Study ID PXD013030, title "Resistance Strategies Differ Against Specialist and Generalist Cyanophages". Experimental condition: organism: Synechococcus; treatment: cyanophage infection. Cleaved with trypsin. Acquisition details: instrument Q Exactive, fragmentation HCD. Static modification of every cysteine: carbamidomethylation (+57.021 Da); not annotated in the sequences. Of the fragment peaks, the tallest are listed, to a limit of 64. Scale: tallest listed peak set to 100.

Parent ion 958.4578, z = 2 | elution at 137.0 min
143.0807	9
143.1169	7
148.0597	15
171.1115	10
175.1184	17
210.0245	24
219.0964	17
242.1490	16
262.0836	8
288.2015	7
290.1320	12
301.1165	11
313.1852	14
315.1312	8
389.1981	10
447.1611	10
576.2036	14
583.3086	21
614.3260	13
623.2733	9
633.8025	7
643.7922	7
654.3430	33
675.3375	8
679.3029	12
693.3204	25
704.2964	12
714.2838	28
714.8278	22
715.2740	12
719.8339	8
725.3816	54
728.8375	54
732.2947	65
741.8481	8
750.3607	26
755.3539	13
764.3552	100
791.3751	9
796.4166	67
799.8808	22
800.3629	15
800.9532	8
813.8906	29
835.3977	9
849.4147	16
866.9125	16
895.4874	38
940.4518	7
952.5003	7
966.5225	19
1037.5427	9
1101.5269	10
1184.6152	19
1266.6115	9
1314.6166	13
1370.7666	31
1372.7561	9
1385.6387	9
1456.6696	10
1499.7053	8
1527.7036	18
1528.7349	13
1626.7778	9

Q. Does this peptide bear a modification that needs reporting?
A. None.

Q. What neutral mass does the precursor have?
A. Computed: 1914.901 Da. Method: (m/z − 1.00728) × 2.

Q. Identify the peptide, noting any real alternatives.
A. CTGQEGVPKEEVAAAVAAE [0.99]

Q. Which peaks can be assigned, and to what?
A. {"764.3552": "b15^2", "732.2947": "b7", "728.8375": "b14^2", "654.3430": "PKEEVA internal", "813.8906": "b16^2", "714.2838": "b7-H2O", "693.3204": "b13^2", "583.3086": "PKEEV internal", "1184.6152": "y12", "1527.7036": "b15", "219.0964": "y2", "849.4147": "b17^2", "242.1490": "VAA internal", "148.0597": "y1", "313.1852": "VAAA internal", "576.2036": "b5", "755.3539": "b15-H2O^2", "1314.6166": "b12", "715.2740": "b7-NH3", "290.1320": "y3", "704.2964": "a7", "447.1611": "b4", "171.1115": "VA internal", "389.1981": "y4", "1456.6696": "b14", "1626.7778": "b16", "1385.6387": "b13", "143.0807": "AA internal", "719.8339": "b14-H2O^2", "1499.7053": "a15", "315.1312": "GQE internal", "262.0836": "b2", "143.1169": "VA-CO internal"}